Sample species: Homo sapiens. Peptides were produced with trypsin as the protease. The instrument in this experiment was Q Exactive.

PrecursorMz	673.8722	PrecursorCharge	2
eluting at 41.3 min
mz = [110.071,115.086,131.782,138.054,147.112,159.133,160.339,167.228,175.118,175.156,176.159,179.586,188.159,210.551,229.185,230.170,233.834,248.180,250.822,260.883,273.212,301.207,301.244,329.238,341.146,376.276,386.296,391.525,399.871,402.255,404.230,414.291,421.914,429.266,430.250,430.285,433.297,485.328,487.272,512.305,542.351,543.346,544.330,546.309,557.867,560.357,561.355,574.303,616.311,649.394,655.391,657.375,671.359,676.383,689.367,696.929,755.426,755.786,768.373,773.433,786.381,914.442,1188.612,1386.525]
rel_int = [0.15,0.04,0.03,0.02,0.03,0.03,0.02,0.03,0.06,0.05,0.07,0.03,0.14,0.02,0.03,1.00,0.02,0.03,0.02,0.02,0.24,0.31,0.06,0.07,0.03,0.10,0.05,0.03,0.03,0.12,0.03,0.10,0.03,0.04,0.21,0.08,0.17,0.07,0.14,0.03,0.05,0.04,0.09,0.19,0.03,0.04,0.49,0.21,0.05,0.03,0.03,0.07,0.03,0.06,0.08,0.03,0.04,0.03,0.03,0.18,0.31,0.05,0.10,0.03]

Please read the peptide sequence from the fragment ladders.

Converting the precursor at m/z 673.8722 (2+) to neutral mass gives 1345.730 Da.

y ladder as read from the C-terminus, with water plus a proton (19.018) as the base:
y1 376.276: +357.258 = K(+229.16)
y2 433.297: +57.021 = G
y3 561.355: +128.058 = Q
y4 676.383: +115.028 = maybe D
y5 773.433: +97.050 = P
Spacing between the final y ion and MH+: 573.30 = a gap (residues unknown)

b ladder (N-terminus first), start = proton (1.007):
b1 301.207: +300.200 = A with the terminal +229.16
b2 430.250: +129.043 = E
b3 487.272: +57.022 = G
b4 574.303: +87.031 = S
b5 671.359: +97.056 = P
b6 786.381: +115.022 = maybe D
b7 914.442: +128.061 = Q
Interval from the last b ion to the full peptide (MH+ less H2O): 414.28 = a mass that would fit G + K(+229.16)

That gives (tmt)-AEGSP<gap 115.022>QGK(tmt); these steps do not settle the rest.

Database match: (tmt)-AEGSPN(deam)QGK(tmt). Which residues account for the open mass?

115.022 Da is N(deam), whose residues add up to 115.027.
The whole peptide comes to 1345.724 Da, against 1345.730 measured.

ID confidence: 99%
Labelled peaks: 230.17: cleaved tag | 273.21: a1+ | 301.21: b1+ | 341.15: internal-PN(deam)Q | 376.28: y1+ | 402.26: a2+ | 430.25: b2+ | 433.30: y2+ | 487.27: b3+ | 543.35: y3-H2O+ | 544.33: y3-NH3+ | 546.31: a4+ | 561.36: y3+ | 574.30: b4+ | 671.36: b5+ | 676.38: y4+ | 768.37: b6-H2O+ | 773.43: y5+ | 786.38: b6+ | 914.44: b7+